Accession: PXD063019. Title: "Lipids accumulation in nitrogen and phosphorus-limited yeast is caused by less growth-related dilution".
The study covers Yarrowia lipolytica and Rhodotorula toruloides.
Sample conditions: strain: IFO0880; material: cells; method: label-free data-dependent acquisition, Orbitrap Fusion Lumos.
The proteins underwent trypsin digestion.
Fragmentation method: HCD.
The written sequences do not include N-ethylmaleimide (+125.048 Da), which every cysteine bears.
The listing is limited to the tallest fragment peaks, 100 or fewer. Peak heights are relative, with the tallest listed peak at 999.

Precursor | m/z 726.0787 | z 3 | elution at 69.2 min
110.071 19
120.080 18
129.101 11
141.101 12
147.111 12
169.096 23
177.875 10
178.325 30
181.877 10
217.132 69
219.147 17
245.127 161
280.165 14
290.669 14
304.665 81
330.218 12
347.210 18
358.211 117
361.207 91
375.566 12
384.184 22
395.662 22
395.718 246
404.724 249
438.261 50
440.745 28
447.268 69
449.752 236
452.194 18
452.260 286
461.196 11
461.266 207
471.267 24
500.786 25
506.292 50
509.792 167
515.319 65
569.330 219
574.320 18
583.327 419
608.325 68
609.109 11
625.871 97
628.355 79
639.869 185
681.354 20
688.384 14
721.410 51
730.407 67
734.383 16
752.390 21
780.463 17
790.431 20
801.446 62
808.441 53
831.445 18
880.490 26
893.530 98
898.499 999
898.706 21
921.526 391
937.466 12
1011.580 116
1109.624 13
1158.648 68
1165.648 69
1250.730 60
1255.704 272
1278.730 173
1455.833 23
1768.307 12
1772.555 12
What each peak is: 147.111 y1 +K | 515.319 y5 | 730.407 y7 +TN | 801.446 y8 +A | 898.499 y9 +P | 449.752 y9++ | 1011.580 y10 +L | 506.292 y10++ | 1158.648 y11 +F | 1255.704 y12 +P | 628.355 y12++ | 471.267 b4 | 608.325 b5 +H | 304.665 b5++ | 721.410 b6 +L | 361.207 b6++ | 808.441 b7 +S | 404.724 b7++ | 921.526 b8 +L | 461.266 b8++ | 509.792 b9++ +P | 1165.648 b10 +F | 583.327 b10++ | 1278.730 b11 +L | 639.869 b11++ | 129.101 y1-H2O | 880.490 y9-H2O | 440.745 y9-H2O++ | 120.080 b2-NH3++ | 790.431 b7-H2O | 395.718 b7-H2O++ | 452.260 b8-H2O++ | 500.786 b9-H2O++ | 574.320 b10-H2O++ | 893.530 a8 | 1250.730 a11 | 141.101 int. PA-CO | 169.096 int. PA | 217.132 int. PF-CO | 245.127 int. PF | 358.211 int. LPF | 384.184 int. PATN | 110.071 Imm-H
Best hit: RVSQHLSLPFLPATNPSLAK (confidence 0.99)
Molecular formula: C99H162N28O27 | Theoretical neutral mass: 2175.2164 Da | Precursor error: -1.0 ppm | Explained intensity: 87% | Backbone bonds with an ion: 12 of 19 | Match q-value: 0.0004